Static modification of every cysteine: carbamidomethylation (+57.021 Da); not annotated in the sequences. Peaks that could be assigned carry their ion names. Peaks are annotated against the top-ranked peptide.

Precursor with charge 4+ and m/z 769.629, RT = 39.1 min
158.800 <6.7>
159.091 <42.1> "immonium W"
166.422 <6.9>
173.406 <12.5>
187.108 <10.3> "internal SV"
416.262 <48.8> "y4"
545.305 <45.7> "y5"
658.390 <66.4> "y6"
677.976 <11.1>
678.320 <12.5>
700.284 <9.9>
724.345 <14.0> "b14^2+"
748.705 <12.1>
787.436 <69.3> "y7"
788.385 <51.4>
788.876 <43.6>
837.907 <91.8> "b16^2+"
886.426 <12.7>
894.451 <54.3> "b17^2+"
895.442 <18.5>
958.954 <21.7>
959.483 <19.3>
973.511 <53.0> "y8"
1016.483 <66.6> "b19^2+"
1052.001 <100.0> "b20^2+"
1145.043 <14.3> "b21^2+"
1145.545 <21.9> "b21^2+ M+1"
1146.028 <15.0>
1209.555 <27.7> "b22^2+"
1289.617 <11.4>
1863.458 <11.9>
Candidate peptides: {"IVATGHSVACHNAEQVLEDAWELEGLAR": "good"}
Modified residues: only the fixed ones
Share of listed intensity explained: 72%
Bonds covered: 9 of 27
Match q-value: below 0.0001
Organism: Ferrimicrobium acidiphilum
Order not shown by the fragments: I1-E14, Q15-V16, E18-D19, G25-R28

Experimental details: Sampled organism(s): Ferrimicrobium acidiphilum DSM 19497. Sample details: strain: DSM 19497; material: cells. The proteins underwent trypsin digestion. Instrument = Orbitrap Fusion; fragmentation = HCD.